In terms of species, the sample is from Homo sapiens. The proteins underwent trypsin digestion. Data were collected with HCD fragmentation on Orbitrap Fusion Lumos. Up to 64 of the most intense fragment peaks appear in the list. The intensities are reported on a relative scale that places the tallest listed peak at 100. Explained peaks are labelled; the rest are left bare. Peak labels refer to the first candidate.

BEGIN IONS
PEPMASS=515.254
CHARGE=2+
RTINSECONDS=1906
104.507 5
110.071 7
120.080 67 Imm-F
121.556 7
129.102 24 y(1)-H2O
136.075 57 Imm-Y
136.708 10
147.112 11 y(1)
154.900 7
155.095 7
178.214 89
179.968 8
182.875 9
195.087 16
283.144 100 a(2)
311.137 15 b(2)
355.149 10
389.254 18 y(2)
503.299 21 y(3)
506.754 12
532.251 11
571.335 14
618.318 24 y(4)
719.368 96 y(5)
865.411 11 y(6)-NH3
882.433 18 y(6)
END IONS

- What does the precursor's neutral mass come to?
  First m/z − 1.00728, then × 2: 1028.493 Da.

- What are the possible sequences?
  * FYTDNK(+114.04)K | secure